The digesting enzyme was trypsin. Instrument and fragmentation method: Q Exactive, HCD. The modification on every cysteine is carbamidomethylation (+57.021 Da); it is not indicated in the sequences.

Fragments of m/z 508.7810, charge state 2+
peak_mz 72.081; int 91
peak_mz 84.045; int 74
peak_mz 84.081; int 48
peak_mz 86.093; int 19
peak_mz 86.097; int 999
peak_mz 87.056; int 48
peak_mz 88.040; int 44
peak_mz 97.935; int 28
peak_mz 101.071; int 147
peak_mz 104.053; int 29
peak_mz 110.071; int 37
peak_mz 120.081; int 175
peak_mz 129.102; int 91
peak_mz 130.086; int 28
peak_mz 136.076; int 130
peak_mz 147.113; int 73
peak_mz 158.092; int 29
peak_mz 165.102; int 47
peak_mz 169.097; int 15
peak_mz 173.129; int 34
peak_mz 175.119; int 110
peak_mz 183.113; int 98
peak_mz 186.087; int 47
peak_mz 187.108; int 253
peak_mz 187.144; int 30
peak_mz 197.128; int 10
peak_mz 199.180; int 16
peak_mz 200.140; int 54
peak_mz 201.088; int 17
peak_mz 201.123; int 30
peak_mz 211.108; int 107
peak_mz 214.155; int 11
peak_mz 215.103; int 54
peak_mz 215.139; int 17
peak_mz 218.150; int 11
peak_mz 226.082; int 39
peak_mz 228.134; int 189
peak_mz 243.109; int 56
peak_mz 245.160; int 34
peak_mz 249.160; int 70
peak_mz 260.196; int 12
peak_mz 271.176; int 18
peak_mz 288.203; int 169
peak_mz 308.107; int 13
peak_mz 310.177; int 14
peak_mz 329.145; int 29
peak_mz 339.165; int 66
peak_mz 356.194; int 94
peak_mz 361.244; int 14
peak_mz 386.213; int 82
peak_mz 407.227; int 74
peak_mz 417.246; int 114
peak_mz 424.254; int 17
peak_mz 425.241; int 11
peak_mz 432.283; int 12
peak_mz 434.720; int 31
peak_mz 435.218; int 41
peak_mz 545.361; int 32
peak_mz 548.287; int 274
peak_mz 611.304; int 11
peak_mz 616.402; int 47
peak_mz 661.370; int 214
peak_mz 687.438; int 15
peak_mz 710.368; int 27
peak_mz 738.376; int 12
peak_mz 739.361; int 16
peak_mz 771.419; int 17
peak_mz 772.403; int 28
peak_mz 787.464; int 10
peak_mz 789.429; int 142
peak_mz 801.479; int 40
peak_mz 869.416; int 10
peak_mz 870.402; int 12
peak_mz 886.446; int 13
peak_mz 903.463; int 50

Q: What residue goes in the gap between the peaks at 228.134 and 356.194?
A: gap=128.060; residue=glutamine (Q); residue mass=128.059

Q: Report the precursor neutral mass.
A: Subtract 1.00728 from the m/z and multiply the result by 2: 1015.547 Da.

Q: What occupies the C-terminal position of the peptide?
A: Arginine, R.

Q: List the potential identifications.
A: LNQLMELR
Match probability: 99%

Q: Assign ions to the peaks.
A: immonium L/I (86.097), y4+ (548.287), y5+ (661.370), b2+ (228.134), y2+ (288.203), immonium Q (101.071), y6+ (789.429), y3+ (417.246), y1+ (175.119), b2-NH3+ (211.108), b3+ (356.194), y6-H2O++ (386.213), immonium E-H2O (84.045), b3-NH3+ (339.165), int. NQ (243.109), a2+ (200.140), immonium N (87.056), immonium M (104.053), y1-NH3+ (158.092), y6-NH3+ (772.403), y2-NH3+ (271.176), y6-H2O+ (771.419), y7-NH3+ (886.446)

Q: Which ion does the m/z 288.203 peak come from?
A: m/z 288.203 is labelled y2+, which refers to the last 2 residues (LR), charge 1+.

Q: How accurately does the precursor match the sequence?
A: Error in ppm: -1.0 (calculated m/z 508.7815).

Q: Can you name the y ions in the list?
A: y1, y2, y3, y4, y5 and y6.